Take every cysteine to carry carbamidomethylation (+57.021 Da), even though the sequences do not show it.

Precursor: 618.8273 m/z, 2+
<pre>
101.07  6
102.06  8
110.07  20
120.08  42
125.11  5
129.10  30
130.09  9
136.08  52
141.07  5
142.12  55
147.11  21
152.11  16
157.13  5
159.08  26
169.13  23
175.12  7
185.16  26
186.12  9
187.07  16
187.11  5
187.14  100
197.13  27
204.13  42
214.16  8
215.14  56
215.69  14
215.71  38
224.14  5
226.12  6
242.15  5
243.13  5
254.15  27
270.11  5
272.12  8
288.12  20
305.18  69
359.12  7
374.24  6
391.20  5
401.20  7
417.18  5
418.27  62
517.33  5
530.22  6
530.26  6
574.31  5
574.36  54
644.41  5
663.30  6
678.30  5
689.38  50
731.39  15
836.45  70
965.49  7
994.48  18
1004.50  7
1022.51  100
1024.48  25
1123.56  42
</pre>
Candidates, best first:
1. LTGEFDGVLTGK [very strong]
Monoisotopic mass: 1235.6398 Da; Error: +0.2 ppm; Cleavages seen: 11 of 11; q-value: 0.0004; Measured neutral mass: 1235.640 Da; Stretches of unproven order: none
Peak labels: y1 147.11, y2 204.13, y3 305.18, y4 418.27, y5 517.33, y6 574.36, y7 689.38, y8 836.45, y9 965.49, y10 1022.51, y11 1123.56, b2 215.14, b4 401.20, b6 663.30, y1-H2O 129.10, y1-NH3 130.09, y2-H2O 186.12, y2-NH3 187.11, y10-H2O 1004.50, b2-H2O 197.13, b3-H2O 254.15, b5-H2O 530.26, a2 187.14, int(TG-H2O) 141.07, int(TG) 159.08, int(GE) 187.07, int(TGE-H2O) 270.11, int(DGV) 272.12, int(TGE) 288.12, imm E 102.06, imm F 120.08

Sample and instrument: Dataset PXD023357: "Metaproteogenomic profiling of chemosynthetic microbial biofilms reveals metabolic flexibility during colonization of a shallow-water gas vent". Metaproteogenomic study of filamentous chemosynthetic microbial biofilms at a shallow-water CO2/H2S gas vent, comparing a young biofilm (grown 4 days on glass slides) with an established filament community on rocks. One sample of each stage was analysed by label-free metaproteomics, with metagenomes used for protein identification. The sample: organism: microbial mat metagenome (Epsilon- and Gammaproteobacteria); material: filamentous microbial biofilm; setting: shallow-water marine gas vent, about 3 m depth; extract: total protein, Laemmli buffer and urea, in-gel trypsin digest; method: label-free nanoLC-MS/MS, C18, Q Exactive HF, data-dependent acquisition. Protein digestion was performed with trypsin.